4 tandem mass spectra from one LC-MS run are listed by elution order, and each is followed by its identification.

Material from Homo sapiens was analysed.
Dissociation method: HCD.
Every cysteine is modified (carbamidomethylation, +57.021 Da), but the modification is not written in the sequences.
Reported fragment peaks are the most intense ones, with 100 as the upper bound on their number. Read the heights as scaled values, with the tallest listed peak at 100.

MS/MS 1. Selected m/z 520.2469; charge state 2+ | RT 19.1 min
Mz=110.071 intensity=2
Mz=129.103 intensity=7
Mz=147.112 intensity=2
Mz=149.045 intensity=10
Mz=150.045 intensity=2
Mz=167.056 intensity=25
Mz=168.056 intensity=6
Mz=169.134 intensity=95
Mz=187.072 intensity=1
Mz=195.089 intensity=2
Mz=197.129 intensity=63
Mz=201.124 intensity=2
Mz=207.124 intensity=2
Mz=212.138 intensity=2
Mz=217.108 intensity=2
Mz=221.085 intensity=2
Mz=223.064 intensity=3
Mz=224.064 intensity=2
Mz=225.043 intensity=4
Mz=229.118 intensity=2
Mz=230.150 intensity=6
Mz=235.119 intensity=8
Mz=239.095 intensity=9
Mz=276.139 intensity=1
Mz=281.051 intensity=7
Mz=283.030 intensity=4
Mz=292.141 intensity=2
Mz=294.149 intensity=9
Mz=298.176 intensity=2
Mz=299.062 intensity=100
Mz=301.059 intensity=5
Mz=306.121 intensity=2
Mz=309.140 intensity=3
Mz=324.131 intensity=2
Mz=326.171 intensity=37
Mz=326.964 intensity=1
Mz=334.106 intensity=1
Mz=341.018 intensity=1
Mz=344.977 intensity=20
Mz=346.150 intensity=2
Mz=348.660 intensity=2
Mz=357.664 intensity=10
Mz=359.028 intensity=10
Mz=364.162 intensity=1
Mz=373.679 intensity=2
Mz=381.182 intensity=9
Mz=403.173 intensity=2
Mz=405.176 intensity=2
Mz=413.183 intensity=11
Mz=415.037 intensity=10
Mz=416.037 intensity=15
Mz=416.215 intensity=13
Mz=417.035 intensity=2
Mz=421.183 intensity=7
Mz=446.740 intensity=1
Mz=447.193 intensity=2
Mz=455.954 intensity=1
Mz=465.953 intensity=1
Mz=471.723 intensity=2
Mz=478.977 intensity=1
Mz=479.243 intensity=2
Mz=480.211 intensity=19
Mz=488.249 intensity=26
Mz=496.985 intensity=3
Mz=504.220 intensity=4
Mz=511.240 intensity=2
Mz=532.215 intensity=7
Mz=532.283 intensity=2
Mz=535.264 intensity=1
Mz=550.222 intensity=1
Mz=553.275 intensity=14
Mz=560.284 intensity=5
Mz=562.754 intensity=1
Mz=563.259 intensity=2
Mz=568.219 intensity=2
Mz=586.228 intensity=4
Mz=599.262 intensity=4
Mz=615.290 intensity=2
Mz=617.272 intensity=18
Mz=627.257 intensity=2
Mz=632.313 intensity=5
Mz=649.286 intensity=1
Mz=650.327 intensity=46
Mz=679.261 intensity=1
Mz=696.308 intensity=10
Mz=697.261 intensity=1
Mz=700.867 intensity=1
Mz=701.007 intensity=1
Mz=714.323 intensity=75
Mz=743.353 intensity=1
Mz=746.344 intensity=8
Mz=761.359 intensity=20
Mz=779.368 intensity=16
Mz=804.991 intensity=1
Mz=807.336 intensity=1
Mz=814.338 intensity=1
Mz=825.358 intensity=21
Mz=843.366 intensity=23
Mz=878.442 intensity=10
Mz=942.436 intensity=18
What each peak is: 147.112 -> y1, 294.149 -> y2, 480.211 -> y4, 617.272 -> y5, 309.140 -> y5^2+, 714.323 -> y6, 357.664 -> y6^2+, 843.366 -> y7, 942.436 -> y8, 471.723 -> y8^2+, 197.129 -> b2, 326.171 -> b3, 560.284 -> b5, 746.344 -> b7, 373.679 -> b7^2+, 447.193 -> b8^2+, 129.103 -> y1-H2O, 230.150 -> y2-CH4SO, 276.139 -> y2-H2O, 405.176 -> y3-H2O, 416.215 -> y4-CH4SO, 553.275 -> y5-CH4SO, 599.262 -> y5-H2O, 650.327 -> y6-CH4SO, 696.308 -> y6-H2O, 348.660 -> y6-H2O^2+, 779.368 -> y7-CH4SO, 825.358 -> y7-H2O, 413.183 -> y7-H2O^2+, 878.442 -> y8-CH4SO, 169.134 -> a2, 298.176 -> a3, 488.249 -> precursor-CH4SO^2+, 511.240 -> precursor-H2O^2+, 187.072 -> internal GE, 195.089 -> internal HG, 201.124 -> internal VE-CO, 207.124 -> internal PH-CO, 229.118 -> internal VE, 235.119 -> internal PH, 292.141 -> internal PHG, 306.121 -> internal HGE-H2O, 324.131 -> internal HGE, 334.106 -> internal GEM[Oxidation], 346.150 -> internal EPH-H2O, 364.162 -> internal EPH, 421.183 -> internal EPHG, 568.219 -> internal PHGEM[Oxidation], 110.071 -> imm H
Top candidate: PVEPHGEM[Oxidation]K 99%

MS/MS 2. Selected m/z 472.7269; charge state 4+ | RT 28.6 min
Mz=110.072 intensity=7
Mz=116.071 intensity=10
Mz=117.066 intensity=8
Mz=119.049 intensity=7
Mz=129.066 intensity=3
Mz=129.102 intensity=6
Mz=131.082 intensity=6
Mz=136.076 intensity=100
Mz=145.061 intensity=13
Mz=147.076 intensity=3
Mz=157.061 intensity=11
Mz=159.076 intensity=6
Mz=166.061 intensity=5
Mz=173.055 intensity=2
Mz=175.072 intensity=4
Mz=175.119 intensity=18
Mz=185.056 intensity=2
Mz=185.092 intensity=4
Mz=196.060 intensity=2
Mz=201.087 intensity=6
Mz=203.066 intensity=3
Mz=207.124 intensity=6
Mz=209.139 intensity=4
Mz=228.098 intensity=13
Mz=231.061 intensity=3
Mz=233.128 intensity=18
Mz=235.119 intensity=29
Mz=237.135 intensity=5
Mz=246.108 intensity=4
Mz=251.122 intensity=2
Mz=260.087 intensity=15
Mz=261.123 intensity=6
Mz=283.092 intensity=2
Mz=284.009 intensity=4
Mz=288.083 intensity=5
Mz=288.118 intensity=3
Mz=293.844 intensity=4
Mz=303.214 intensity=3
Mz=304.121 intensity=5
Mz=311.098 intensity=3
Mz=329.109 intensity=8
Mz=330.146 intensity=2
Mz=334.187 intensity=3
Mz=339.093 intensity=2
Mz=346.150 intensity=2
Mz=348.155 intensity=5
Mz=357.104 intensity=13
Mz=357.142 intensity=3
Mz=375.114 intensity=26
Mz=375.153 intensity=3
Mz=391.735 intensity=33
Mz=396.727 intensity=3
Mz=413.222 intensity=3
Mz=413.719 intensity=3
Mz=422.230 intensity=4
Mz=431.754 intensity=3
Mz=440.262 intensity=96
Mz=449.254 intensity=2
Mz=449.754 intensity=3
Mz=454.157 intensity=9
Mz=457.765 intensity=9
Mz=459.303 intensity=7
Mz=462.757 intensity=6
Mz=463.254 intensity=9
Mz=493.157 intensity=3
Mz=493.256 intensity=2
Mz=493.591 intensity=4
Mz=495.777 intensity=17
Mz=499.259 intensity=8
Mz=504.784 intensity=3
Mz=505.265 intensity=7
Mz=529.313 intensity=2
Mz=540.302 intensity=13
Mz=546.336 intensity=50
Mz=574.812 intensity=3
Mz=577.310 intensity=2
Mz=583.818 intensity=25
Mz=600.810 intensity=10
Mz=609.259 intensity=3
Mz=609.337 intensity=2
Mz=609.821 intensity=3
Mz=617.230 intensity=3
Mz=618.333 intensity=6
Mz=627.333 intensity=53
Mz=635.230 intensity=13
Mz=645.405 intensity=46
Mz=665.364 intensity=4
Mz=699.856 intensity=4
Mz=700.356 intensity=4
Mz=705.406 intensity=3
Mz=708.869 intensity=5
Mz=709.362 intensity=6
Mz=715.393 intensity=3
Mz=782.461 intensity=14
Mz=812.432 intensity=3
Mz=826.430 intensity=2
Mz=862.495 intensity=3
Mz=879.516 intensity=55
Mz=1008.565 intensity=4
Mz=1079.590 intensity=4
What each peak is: 175.119 -> y1, 303.214 -> y2, 459.303 -> y4, 546.336 -> y5, 645.405 -> y6, 782.461 -> y7, 391.735 -> y7^2+, 879.516 -> y8, 440.262 -> y8^2+, 293.844 -> y8^3+, 1008.565 -> y9, 504.784 -> y9^2+, 1079.590 -> y10, 540.302 -> y10^2+, 583.818 -> y11^2+, 627.333 -> y12^2+, 708.869 -> y13^2+, 505.265 -> y14^3+, 145.061 -> b2, 260.087 -> b3, 375.114 -> b4, 635.230 -> b6, 529.313 -> y5-NH3, 862.495 -> y8-NH3, 495.777 -> y9-H2O^2+, 574.812 -> y11-H2O^2+, 618.333 -> y12-H2O^2+, 699.856 -> y13-H2O^2+, 700.356 -> y13-NH3^2+, 357.104 -> b4-H2O, 454.157 -> b5-H2O, 117.066 -> a2, 131.082 -> internal SA-CO, 147.076 -> internal SS-CO, 157.061 -> internal SS-H2O, 159.076 -> internal SA, 173.055 -> internal GD, 175.072 -> internal SS, 201.087 -> internal AE, 203.066 -> internal DD-CO, 207.124 -> internal PH-CO, 209.139 -> internal HV-CO, 228.098 -> internal SSA-H2O, 231.061 -> internal DD, 233.128 -> internal PY-CO, 235.119 -> internal PH, 237.135 -> internal HV, 246.108 -> internal SSA, 261.123 -> internal PY, 288.083 -> internal GDD, 288.118 -> internal SAE, 330.146 -> internal PYS-H2O, 334.187 -> internal PHV, 348.155 -> internal PYS, 375.153 -> internal SSAE, 577.310 -> internal PHVSGV, 110.072 -> imm H, 136.076 -> imm Y
Top candidate: SGDDPYSSAEPHVSGVKR 99%

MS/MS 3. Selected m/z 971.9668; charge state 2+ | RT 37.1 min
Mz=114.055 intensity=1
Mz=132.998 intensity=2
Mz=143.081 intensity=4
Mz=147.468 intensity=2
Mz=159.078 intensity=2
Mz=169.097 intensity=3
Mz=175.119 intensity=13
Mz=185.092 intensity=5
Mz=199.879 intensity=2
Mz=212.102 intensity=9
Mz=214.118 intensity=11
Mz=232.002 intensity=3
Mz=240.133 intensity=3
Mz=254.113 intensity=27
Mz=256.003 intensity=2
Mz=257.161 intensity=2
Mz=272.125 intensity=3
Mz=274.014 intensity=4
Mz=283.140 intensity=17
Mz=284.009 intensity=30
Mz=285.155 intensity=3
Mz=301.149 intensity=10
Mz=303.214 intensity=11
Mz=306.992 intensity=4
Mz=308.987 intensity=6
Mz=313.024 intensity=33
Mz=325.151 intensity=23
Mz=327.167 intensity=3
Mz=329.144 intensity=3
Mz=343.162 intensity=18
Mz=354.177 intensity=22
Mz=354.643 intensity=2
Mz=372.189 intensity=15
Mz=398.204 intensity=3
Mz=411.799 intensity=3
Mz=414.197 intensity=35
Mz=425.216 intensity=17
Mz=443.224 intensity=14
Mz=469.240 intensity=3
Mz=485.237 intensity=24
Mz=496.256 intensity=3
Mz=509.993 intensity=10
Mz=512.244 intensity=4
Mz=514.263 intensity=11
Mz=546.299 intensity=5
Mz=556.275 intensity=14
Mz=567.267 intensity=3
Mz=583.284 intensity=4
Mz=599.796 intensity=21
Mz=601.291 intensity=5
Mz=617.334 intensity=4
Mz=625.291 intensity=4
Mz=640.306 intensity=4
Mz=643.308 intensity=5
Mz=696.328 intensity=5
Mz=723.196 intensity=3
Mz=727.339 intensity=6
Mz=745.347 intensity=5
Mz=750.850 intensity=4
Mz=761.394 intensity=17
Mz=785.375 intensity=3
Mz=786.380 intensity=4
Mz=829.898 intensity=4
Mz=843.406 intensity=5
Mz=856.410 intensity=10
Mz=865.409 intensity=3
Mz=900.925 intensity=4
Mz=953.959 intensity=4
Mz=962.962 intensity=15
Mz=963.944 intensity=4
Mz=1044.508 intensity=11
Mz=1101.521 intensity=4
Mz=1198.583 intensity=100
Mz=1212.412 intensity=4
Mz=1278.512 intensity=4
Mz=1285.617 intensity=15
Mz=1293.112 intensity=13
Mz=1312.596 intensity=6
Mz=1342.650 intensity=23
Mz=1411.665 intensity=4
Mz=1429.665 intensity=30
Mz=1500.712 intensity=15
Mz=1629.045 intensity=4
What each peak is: 175.119 -> y1, 303.214 -> y2, 546.299 -> y5, 617.334 -> y6, 761.394 -> y8, 1044.508 -> y11, 1101.521 -> y12, 1198.583 -> y13, 599.796 -> y13^2+, 1285.617 -> y14, 643.308 -> y14^2+, 1342.650 -> y15, 1429.665 -> y16, 1500.712 -> y17, 750.850 -> y17^2+, 786.380 -> y18^2+, 829.898 -> y19^2+, 865.409 -> y20^2+, 900.925 -> y21^2+, 143.081 -> b2, 214.118 -> b3, 285.155 -> b4, 372.189 -> b5, 443.224 -> b6, 514.263 -> b7, 601.291 -> b8, 745.347 -> b10, 1411.665 -> y16-H2O, 856.410 -> y20-H2O^2+, 354.177 -> b5-H2O, 425.216 -> b6-H2O, 496.256 -> b7-H2O, 583.284 -> b8-H2O, 640.306 -> b9-H2O, 727.339 -> b10-H2O, 257.161 -> a4, 962.962 -> precursor-H2O^2+, 159.078 -> internal AS, 185.092 -> internal SP, 212.102 -> internal GPG, 301.149 -> internal AAAS, 329.144 -> internal SGSP
Top candidate: AAAASAASGSPGPGEGSAGGEKR 99%

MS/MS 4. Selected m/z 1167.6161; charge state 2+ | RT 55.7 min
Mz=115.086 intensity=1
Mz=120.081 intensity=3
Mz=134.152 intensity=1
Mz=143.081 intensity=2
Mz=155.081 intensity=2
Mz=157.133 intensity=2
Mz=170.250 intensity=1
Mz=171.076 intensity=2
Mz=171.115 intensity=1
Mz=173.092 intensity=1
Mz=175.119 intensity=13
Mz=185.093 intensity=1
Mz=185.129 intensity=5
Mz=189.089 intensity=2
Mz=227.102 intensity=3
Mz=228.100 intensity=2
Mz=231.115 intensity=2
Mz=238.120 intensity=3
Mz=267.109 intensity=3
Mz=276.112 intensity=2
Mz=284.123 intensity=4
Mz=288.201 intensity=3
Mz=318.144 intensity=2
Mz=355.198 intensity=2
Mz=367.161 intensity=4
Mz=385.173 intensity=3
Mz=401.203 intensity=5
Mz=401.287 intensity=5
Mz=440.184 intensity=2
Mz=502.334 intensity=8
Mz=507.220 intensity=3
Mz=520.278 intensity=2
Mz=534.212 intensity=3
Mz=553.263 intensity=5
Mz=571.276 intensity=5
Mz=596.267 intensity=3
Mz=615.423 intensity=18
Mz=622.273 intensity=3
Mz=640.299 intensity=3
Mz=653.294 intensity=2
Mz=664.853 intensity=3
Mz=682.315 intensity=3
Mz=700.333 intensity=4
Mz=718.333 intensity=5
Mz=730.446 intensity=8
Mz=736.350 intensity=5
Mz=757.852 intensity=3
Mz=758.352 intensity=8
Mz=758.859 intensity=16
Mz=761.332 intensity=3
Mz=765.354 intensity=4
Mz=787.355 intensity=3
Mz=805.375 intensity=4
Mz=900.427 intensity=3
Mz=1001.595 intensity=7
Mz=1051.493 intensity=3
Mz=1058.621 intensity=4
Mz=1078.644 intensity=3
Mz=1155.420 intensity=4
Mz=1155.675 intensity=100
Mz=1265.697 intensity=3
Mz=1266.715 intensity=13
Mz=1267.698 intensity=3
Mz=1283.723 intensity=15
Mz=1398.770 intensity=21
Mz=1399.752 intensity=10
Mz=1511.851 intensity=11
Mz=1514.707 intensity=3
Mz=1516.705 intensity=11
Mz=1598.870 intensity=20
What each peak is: 175.119 -> y1, 288.201 -> y2, 401.287 -> y3, 502.334 -> y4, 615.423 -> y5, 730.446 -> y6, 1001.595 -> y9, 1058.621 -> y10, 1155.675 -> y11, 1283.723 -> y12, 1398.770 -> y13, 1511.851 -> y14, 1598.870 -> y15, 185.129 -> b2, 401.203 -> b4, 736.350 -> b7, 1051.493 -> b10, 1266.715 -> y12-NH3, 571.276 -> b6-H2O, 718.333 -> b7-H2O, 805.375 -> b8-H2O, 157.133 -> a2, 155.081 -> internal PG, 171.076 -> internal ST-H2O, 173.092 -> internal AT, 189.089 -> internal ST, 120.081 -> imm F
Top candidate: LATDSTFSLDQPGGTLDLTLIR 99%